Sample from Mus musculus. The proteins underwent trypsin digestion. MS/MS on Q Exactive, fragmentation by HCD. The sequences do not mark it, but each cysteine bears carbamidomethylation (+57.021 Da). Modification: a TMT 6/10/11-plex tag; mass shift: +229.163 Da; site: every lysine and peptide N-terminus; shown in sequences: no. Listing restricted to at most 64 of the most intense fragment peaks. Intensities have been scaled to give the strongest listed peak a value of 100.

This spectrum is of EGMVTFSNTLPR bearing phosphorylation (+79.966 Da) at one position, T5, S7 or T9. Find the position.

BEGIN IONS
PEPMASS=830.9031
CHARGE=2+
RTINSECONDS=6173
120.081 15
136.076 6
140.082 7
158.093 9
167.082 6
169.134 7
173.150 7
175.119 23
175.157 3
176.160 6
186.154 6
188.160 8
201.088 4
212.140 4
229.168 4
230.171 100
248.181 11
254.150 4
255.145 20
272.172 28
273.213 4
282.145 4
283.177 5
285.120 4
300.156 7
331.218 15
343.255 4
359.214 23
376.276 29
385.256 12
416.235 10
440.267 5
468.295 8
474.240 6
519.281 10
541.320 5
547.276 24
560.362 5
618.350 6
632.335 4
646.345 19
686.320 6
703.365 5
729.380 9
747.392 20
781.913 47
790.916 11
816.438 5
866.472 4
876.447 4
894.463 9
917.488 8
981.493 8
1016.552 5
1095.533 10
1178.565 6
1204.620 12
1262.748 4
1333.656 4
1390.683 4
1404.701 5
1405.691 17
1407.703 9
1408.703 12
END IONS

Assigned site T9: EGMVTFSNT[+79.9663]LPR. For b7+ at 981.493 and b8+ at 1095.533, T9 gives a match and placement on S7 gives none. ion(s): b5+ at 747.392, b6+ at 894.463 and b8+ at 1095.533 | fits: T9 | does not fit: T5.

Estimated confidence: 0.99
Assigned peaks:
| m/z | ion |
|---|---|
| 120.081 | immonium F |
| 158.093 | y1-NH3+ |
| 175.119 | y1+ |
| 230.171 | intact tag |
| 255.145 | y2-NH3+ |
| 272.172 | y2+ |
| 331.218 | a1+ |
| 359.214 | b1+ |
| 385.256 | y3+ |
| 416.235 | b2+ |
| 468.295 | y4-H3PO4+ |
| 519.281 | a3+ |
| 547.276 | b3+ |
| 618.350 | a4+ |
| 646.345 | b4+ |
| 729.380 | b5-H2O+ |
| 747.392 | b5+ |
| 781.913 | precursor-H3PO4++ |
| 816.438 | y7-H3PO4+ |
| 866.472 | a6+ |
| 876.447 | b6-H2O+ |
| 894.463 | b6+ |
| 917.488 | y8-H3PO4+ |
| 981.493 | b7+ |
| 1016.552 | y9-H3PO4+ |
| 1095.533 | b8+ |
| 1178.565 | b9-H3PO4+ |
| 1204.620 | y11-H3PO4+ |